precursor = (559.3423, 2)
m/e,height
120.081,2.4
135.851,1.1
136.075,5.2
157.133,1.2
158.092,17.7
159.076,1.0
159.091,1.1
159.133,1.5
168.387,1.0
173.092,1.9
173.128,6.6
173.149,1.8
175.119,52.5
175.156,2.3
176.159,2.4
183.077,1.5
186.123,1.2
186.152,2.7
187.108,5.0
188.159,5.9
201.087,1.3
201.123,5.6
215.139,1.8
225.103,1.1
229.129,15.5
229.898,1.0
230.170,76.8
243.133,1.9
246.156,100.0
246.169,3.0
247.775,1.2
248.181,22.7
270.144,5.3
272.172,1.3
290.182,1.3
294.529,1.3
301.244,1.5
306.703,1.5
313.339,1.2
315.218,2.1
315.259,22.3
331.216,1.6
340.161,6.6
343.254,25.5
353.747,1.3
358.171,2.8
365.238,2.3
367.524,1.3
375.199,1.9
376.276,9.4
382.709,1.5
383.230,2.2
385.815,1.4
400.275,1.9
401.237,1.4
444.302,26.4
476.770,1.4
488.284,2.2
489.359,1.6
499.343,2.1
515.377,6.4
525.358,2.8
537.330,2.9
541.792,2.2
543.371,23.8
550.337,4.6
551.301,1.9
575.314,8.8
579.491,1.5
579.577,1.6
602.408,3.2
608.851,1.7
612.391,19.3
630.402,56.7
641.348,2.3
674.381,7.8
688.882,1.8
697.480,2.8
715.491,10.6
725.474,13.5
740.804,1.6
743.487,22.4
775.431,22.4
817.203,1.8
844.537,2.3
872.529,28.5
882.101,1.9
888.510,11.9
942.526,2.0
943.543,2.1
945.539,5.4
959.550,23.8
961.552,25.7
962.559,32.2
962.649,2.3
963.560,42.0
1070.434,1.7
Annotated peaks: 175.119 y1, 246.156 y2, 375.199 y3, 488.284 y4, 575.314 y5, 674.381 y6, 775.431 y7, 343.254 b1, 444.302 b2, 543.371 b3, 630.402 b4, 743.487 b5, 872.529 b6, 158.092 y1-NH3, 229.129 y2-NH3, 358.171 y3-NH3, 525.358 b3-H2O, 612.391 b4-H2O, 725.474 b5-H2O, 315.259 a1, 515.377 a3, 602.408 a4, 715.491 a5, 844.537 a6, 550.337 prec-H2O++, 173.092 int(EA-CO), 173.128 int(TV-CO), 183.077 int(EA-H2O), 187.108 int(VS), 201.087 int(EA), 201.123 int(TV), 215.139 int(IE-CO), 243.133 int(IE), 401.237 int(TVSI), 230.170 tag ion
Top candidate: (+229.16)-LTVSIEAR, very strong
Mods: a TMT 6/10/11-plex tag on the N-terminus
Formula: C46[13C]4H89N12[15N]O15
Monoisotopic mass: 1116.6706 Da
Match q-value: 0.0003
Source protein: Carboxypeptidase N subunit 2 (CPN2, P22792)
Species: Homo sapiens

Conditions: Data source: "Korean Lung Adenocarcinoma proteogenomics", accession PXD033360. The sample originates from Homo sapiens. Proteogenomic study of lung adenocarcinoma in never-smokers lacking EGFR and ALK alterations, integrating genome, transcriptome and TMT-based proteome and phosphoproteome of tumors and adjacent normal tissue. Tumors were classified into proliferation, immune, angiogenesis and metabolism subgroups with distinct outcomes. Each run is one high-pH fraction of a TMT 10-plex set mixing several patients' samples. Peptides were produced with trypsin as the protease. Fragmentation by HCD; spectra measured on Q Exactive.